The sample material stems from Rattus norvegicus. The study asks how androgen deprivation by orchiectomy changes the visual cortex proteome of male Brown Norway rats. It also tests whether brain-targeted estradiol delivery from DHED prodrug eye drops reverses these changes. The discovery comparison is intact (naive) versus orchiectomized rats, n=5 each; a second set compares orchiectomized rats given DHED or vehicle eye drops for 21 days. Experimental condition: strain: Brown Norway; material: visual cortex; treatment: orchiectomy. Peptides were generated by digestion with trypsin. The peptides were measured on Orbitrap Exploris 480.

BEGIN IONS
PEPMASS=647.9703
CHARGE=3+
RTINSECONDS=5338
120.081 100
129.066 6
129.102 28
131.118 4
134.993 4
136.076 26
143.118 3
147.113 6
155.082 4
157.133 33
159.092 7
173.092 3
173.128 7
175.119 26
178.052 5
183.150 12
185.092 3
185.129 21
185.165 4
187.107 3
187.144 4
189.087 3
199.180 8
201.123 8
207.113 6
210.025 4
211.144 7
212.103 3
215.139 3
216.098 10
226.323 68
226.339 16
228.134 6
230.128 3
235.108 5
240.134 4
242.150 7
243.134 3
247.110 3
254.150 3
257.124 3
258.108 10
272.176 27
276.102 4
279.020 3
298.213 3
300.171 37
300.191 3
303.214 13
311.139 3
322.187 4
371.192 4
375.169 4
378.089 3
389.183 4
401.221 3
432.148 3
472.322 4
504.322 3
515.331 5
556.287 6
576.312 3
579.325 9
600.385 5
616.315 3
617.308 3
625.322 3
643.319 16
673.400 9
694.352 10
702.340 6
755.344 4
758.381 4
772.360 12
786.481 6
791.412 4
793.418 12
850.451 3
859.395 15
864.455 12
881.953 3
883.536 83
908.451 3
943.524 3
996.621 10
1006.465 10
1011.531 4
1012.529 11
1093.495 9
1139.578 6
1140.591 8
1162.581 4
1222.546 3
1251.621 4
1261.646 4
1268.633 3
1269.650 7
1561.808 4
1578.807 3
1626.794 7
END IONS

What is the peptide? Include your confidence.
{"SQSLTNAFSFSESSFFR": 0.99}

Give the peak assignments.
y1 (175.119) | y2 (322.187) | y4 (556.287) | y5 (643.319) | y6 (772.360) | y7 (859.395) | y8 (1006.465) | y9 (1093.495) | b2 (216.098) | b7 (702.340) | y10-H2O (1222.546) | F immonium (120.081)
Likely also present: ALLQM(+15.99)VQQFAVDFEKR/3 at m/z 647.01, with b2 (185.129) | b3 (298.213) | y2 (303.214) | y4 (579.325) | y5 (694.352) | y6 (793.418) | y7 (864.455) | y8 (1011.531) | y9 (1139.578)